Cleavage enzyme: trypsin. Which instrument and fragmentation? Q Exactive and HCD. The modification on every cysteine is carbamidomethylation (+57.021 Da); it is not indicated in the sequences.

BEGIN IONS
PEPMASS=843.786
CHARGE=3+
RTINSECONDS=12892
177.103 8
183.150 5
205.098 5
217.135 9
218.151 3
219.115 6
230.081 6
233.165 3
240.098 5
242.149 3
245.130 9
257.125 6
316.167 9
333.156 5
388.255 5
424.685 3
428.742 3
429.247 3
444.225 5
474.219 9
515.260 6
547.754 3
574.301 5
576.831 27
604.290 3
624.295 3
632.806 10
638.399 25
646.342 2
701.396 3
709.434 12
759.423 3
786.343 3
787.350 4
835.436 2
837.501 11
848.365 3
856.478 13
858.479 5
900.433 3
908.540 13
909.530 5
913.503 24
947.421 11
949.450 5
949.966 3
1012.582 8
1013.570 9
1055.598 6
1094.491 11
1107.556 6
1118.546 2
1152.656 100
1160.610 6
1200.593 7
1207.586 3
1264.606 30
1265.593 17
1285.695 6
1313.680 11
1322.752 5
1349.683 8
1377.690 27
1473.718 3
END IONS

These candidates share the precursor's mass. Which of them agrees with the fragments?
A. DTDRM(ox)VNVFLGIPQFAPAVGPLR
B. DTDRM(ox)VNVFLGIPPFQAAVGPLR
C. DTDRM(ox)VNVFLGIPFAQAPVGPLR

(C)
For the b and y ions, the match counts are 16 for A, 15 for B and 19 for C.

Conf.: 90%
Ion assignments:
m/z 1152.656: y11
m/z 1264.606: b11
m/z 576.831: y11++
m/z 1377.690: b12
m/z 638.399: y6
m/z 908.540: y9
m/z 709.434: y7
m/z 1094.491: b9
m/z 947.421: b8
m/z 837.501: y8
m/z 632.806: b11++
m/z 245.130: internal PF
m/z 474.219: b8++
m/z 316.167: internal PFA
m/z 217.135: internal PF-CO
m/z 515.260: internal PFAQA
m/z 1055.598: y10
m/z 219.115: internal FA
m/z 444.225: internal PFAQ
m/z 1322.752: y13
m/z 624.295: b11-NH3++
m/z 1207.586: b10
m/z 604.290: b10++
m/z 547.754: b9++
m/z 848.365: b7
m/z 424.685: b7++